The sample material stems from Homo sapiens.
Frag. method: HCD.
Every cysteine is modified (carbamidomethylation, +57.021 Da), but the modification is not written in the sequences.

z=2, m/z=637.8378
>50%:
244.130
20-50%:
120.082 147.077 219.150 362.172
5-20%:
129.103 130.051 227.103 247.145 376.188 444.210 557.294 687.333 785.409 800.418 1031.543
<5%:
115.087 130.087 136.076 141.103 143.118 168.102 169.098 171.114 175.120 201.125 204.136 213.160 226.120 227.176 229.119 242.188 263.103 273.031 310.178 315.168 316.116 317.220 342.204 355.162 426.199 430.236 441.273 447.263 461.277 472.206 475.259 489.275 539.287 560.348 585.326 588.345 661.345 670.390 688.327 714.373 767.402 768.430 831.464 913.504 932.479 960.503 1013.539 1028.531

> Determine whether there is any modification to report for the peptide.
None to report.

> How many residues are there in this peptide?
It has 11 residues.

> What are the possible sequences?
#1 VFDLLKDEAPQ: confident

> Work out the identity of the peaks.
147.077 y1; 244.130 y2; 315.168 y3; 444.210 y4; 687.333 y6; 800.418 y7; 913.504 y8; 1028.531 y9; 247.145 b2; 362.172 b3; 475.259 b4; 588.345 b5; 831.464 b7; 960.503 b8; 1031.543 b9; 130.051 y1-NH3; 226.120 y2-H2O; 227.103 y2-NH3; 426.199 y4-H2O; 1013.539 b9-H2O; 219.150 a2; 447.263 a4; 560.348 a5; 141.103 internal-AP-CO; 169.098 internal-AP; 201.125 internal-DL-CO; 227.176 internal-LL; 229.119 internal-DL; 242.188 internal-LK; 263.103 internal-FD; 316.116 internal-DEA; 342.204 internal-DLL; 376.188 internal-FDL; 489.275 internal-FDLL; 120.082 immonium F

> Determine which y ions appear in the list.
y1, y2, y3, y4, y6, y7, y8 and y9.

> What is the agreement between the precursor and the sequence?
By calculation the m/z is 637.8350, which means an error of +4.4 ppm.

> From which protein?
Probable bifunctional dTTP/UTP pyrophosphatase/methyltransferase protein (ASMTL, O95671), residues 309 to 319.